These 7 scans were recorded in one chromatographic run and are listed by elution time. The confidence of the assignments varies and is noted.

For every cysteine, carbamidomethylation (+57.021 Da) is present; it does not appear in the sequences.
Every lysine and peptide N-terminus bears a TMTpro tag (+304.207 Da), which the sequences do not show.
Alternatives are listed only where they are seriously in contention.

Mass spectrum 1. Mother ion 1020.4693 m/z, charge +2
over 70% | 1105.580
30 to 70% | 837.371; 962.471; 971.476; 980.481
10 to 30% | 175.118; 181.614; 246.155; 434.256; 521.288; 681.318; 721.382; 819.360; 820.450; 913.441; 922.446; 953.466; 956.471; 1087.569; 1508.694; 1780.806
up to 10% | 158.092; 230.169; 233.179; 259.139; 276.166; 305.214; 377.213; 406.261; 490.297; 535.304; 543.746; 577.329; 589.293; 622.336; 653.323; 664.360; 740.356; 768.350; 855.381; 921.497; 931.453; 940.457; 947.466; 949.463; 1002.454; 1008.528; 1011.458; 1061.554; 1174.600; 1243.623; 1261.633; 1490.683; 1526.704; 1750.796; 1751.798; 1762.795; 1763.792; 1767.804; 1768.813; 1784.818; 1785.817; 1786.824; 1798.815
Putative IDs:
#1 ESCSS(+79.97)PSTVGSSLTTR, almost certain
Elemental formula: C72[13C]7H136N21[15N]2O35PS | Order taken from the database: none
Fragment matches:
158.092 → y1-NH3
175.118 → y1
259.139 → y2-NH3
276.166 → y2
305.214 → intact tag
377.213 → y3
406.261 → a1
434.256 → b1
490.297 → y4
521.288 → b2
577.329 → y5
653.323 → a3
664.360 → y6
681.318 → b3
721.382 → y7
740.356 → a4
768.350 → b4
820.450 → y8
837.371 → b5-H3PO4
921.497 → y9
971.476 → parent-H3PO4++
1008.528 → y10
1011.458 → parent-H2O++
1087.569 → y11-H2O
1105.580 → y11
1174.600 → y12-H3PO4
1261.633 → y13-H3PO4
1508.694 → y15-H3PO4

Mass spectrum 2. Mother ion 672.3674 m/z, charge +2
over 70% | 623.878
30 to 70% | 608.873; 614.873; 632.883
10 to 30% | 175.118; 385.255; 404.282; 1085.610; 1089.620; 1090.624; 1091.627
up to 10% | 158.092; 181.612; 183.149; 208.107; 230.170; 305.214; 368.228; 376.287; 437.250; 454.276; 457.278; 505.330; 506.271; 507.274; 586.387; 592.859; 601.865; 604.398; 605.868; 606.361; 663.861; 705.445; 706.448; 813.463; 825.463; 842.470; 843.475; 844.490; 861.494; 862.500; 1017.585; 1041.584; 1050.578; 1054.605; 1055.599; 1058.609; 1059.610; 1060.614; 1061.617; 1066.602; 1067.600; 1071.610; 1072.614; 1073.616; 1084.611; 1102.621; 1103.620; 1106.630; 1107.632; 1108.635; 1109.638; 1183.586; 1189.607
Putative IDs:
#1 VTVTSS(+79.97)PIR, highly likely
#2 VTVTS(+79.97)SPIR, less likely
The fragments leave the site open.
Elemental formula: C49[13C]7H100N13[15N]2O20P | Order taken from the database: S5-S6, P7-I8
Fragment matches under the best match:
158.092 → y1-NH3
175.118 → y1
305.214 → intact tag
368.228 → y3-NH3
376.287 → a1
385.255 → y3
404.282 → b1
454.276 → y4-H3PO4
505.330 → b2
586.387 → b3-H2O
604.398 → b3
705.445 → b4
842.470 → y8-H3PO4
861.494 → b6-H3PO4

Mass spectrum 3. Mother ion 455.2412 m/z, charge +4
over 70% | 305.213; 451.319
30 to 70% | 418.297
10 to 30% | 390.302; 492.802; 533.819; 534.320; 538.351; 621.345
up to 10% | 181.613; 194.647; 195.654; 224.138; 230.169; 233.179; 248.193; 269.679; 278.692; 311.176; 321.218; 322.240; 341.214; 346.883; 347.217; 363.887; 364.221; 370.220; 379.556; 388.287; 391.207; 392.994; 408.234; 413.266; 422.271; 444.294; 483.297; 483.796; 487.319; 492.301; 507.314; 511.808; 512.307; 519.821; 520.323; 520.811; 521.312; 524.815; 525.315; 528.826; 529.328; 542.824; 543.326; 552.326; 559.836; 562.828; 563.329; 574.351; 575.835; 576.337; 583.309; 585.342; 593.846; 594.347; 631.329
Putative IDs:
#1 LS(+79.97)SLRAS(+79.97)TSK, less likely
#2 LSS(+79.97)LRAS(+79.97)TSK, less likely
#3 LS(+79.97)SLRAST(+79.97)SK, less likely
#4 LSS(+79.97)LRAST(+79.97)SK, less likely
The fragments leave the site open.
Fragment matches under the best match:
269.679 → y2++
305.213 → intact tag
390.302 → a1
418.297 → b1
422.271 → b5-H3PO4++
451.319 → y1
487.319 → b2-H3PO4
538.351 → y2
574.351 → b3-H3PO4

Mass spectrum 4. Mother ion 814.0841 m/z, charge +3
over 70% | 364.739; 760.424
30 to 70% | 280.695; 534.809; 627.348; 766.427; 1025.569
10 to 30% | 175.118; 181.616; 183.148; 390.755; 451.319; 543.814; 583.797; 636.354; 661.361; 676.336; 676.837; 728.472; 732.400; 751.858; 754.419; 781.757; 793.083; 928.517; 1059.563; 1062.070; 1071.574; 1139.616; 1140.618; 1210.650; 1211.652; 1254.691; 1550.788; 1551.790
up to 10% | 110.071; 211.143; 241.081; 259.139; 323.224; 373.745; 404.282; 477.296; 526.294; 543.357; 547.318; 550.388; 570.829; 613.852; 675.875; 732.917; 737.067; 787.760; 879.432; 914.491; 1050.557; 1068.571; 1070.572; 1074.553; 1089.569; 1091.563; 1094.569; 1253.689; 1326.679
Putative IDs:
#1 VRVS(+79.97)PQDANPLM(+15.99)ANGTLTR, almost certain
Elemental formula: C93[13C]7H172N29[15N]2O35PS | Order taken from the database: V3-D7, A8-N9, P10-L11, G15-T18
Fragment matches:
175.118 → y1
259.139 → y2-NH3
280.695 → b2++
364.739 → b4-H3PO4++
404.282 → b1
477.296 → b6-H3PO4++
534.809 → b7-H3PO4++
543.357 → b2-NH3
547.318 → y5
583.797 → b7++
627.348 → b9-H3PO4++
661.361 → y6
675.875 → b10-H3PO4++
676.336 → b9++
676.837 → b9++ M+1
728.472 → b4-H3PO4
732.400 → y7
879.432 → y8
928.517 → y9-CH4SO
1025.569 → y10-CH4SO
1089.569 → y10
1139.616 → y11-CH4SO
1140.618 → y11-CH4SO M+1
1210.650 → y12-CH4SO
1211.652 → y12-CH4SO M+1
1253.689 → b9-H3PO4
1254.691 → b9-H3PO4 M+1
1550.788 → y15-CH4SO
1551.790 → y15-CH4SO M+1

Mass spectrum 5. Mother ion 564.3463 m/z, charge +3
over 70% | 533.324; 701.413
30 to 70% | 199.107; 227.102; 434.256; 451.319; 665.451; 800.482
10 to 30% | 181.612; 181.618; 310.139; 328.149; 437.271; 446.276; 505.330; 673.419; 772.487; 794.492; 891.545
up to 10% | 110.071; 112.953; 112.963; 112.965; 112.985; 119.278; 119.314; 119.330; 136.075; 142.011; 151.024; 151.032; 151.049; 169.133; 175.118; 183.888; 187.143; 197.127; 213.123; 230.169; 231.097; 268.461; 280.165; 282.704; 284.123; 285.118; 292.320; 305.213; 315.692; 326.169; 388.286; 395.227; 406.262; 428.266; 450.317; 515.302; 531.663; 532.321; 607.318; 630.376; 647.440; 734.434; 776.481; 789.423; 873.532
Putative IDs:
#1 EVPAVPETLK, almost certain
Elemental formula: C65[13C]14H133N13[15N]4O22 | Order taken from the database: none
Fragment matches:
169.133 → internal VP-CO
197.127 → internal VP
199.107 → internal PE-CO
227.102 → internal PE
231.097 → internal ET
282.704 → y2++
305.213 → intact tag
310.139 → internal PET-H2O
326.169 → internal VPE
328.149 → internal PET
406.262 → a1
434.256 → b1
437.271 → y5-H2O++
446.276 → y5++
451.319 → y1
505.330 → a2
533.324 → b2
630.376 → b3
647.440 → y3-H2O
665.451 → y3
673.419 → a4
701.413 → b4
772.487 → a5
776.481 → y4-H2O
794.492 → y4
800.482 → b5
873.532 → y5-H2O
891.545 → y5

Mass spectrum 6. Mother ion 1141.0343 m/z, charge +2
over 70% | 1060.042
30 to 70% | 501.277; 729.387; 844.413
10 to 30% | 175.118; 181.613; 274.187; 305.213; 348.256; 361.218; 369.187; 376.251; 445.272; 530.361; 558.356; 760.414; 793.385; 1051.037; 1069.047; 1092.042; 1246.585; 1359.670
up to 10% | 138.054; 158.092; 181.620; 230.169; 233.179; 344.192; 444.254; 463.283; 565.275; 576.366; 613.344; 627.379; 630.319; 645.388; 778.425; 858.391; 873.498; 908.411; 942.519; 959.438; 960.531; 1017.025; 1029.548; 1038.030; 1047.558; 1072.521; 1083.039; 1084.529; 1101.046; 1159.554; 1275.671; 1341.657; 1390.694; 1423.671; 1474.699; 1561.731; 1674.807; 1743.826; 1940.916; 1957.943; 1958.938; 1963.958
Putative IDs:
#1 ASLS(+79.97)DLSSLDDVEGM(+15.99)SVR, almost certain
Elemental formula: C84[13C]7H155N22[15N]2O39PS | Order taken from the database: S4-D5, L6-D10, V12-E13, G14-M15
Fragment matches:
158.092 → y1-NH3
175.118 → y1
274.187 → y2
305.213 → intact tag
344.192 → y3-NH3
348.256 → a1
361.218 → y3
376.251 → b1
444.254 → y4-CH4SO
445.272 → b2-H2O
463.283 → b2
501.277 → y5-CH4SO
558.356 → b3-H2O
565.275 → y5
576.366 → b3
630.319 → y6-CH4SO
645.388 → b4-H3PO4
729.387 → y7-CH4SO
760.414 → b5-H3PO4
793.385 → y7
844.413 → y8-CH4SO
858.391 → b5
873.498 → b6-H3PO4
908.411 → y8
959.438 → y9-CH4SO
960.531 → b7-H3PO4
1047.558 → b8-H3PO4
1072.521 → y10-CH4SO
1092.042 → parent-H3PO4++
1159.554 → y11-CH4SO
1246.585 → y12-CH4SO
1275.671 → b10-H3PO4
1359.670 → y13-CH4SO
1390.694 → b11-H3PO4
1423.671 → y13
1474.699 → y14-CH4SO

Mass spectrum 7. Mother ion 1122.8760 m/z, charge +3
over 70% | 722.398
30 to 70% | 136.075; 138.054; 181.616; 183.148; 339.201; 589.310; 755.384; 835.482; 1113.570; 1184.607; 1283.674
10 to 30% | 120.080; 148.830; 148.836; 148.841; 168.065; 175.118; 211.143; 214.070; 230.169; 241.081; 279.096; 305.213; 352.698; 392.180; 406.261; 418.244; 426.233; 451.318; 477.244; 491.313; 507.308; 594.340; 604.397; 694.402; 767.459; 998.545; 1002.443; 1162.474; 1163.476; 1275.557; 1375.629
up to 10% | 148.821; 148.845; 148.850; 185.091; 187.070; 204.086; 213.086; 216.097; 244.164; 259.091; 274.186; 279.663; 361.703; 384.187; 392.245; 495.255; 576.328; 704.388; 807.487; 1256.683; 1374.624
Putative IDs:
#1 TTSQLYDAVPIQSSVVLCSCPS(+79.97)PSMVR, almost certain
Elemental formula: C134[13C]7H234N35[15N]2O49PS3 | Order taken from the database: P10-S22, P23-M25
Fragment matches:
136.075 → immonium Y
175.118 → y1
183.148 → internal PI-CO
185.091 → internal PS
187.070 → internal DA
211.143 → internal PI
216.097 → internal SQ
274.186 → y2
279.096 → internal YD
305.213 → intact tag
339.201 → internal PIQ
392.180 → internal LYD
406.261 → b1
426.233 → internal PIQS
507.308 → b2
576.328 → b3-H2O
589.310 → y5
594.340 → b3
694.402 → a4
704.388 → b4-H2O
722.398 → b4
755.384 → y7-H3PO4
807.487 → a5
835.482 → b5
998.545 → b6
1002.443 → y9-H3PO4
1113.570 → b7
1162.474 → y10-H3PO4
1163.476 → y10-H3PO4 M+1
1184.607 → b8
1275.557 → y11-H3PO4
1283.674 → b9
1374.624 → y12-H3PO4
1375.629 → y12-H3PO4 M+1

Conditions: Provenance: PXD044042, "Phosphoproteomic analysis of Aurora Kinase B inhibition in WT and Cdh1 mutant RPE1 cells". Biological source: Homo sapiens. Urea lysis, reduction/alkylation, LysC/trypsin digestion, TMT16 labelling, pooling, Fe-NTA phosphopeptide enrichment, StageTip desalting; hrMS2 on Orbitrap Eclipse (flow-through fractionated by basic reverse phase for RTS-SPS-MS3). Sample conditions: strain: RPE1; material: cells; tmt mix: wild type and Cdh1 mutant, barasertib and untreated. For digestion, trypsin was used. These are HCD spectra acquired on Orbitrap Eclipse.